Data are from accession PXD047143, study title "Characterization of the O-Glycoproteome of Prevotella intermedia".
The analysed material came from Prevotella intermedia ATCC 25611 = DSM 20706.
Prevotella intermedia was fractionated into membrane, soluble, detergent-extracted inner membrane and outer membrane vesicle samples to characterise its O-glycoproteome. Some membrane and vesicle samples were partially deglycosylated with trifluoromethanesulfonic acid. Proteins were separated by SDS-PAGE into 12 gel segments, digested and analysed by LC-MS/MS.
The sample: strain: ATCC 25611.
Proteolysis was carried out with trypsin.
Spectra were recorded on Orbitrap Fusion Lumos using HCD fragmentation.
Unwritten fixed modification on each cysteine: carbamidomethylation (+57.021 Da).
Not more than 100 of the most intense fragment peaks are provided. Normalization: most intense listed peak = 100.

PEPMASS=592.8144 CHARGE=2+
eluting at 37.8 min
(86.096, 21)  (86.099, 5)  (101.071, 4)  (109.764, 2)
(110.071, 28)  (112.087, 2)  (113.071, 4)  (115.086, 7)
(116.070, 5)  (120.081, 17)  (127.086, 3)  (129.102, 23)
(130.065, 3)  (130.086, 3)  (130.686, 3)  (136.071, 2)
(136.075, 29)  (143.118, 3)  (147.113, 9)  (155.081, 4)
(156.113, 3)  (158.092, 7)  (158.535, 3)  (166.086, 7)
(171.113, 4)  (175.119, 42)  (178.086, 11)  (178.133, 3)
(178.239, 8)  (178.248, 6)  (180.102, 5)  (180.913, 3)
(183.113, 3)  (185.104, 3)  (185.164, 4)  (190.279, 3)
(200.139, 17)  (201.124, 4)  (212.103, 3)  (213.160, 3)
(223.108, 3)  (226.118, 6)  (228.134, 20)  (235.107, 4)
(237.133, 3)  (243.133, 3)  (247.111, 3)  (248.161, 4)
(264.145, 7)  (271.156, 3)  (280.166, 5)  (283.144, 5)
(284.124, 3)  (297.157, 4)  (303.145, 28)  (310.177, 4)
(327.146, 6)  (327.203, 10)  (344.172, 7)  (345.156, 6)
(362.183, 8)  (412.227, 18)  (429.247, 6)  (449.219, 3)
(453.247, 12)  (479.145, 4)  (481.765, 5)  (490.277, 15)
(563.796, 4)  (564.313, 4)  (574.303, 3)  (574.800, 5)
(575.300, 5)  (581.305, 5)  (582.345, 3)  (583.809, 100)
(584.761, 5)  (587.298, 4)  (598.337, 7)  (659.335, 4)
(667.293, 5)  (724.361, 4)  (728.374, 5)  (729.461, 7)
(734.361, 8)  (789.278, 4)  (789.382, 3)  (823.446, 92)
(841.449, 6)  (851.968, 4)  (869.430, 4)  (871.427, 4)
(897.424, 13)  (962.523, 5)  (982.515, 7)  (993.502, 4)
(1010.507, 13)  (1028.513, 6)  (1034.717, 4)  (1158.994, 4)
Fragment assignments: 86.096 is immonium L/I; 101.071 is immonium Q; 112.087 is immonium R-NH3; 120.081 is immonium F; 136.075 is immonium Y; 158.092 is y1-NH3; 175.119 is y1; 178.086 is a1; 226.118 is PQ internal; 344.172 is b2-H2O; 345.156 is b2-NH3; 362.183 is b2; 412.227 is y6^2+; 449.219 is b6^2+; 481.765 is y7-NH3^2+; 490.277 is y7^2+; 581.305 is y4-NH3; 583.809 is parent-H2O^2+; 587.298 is b4; 598.337 is y4; 734.361 is b5; 823.446 is y6; 869.430 is a6; 897.424 is b6; 962.523 is y7-NH3; 982.515 is a7; 1010.507 is b7
Best candidate: [+42.0106]-YRPQFYLR
Assignment confidence: more likely than not, 80%
Not ruled out: none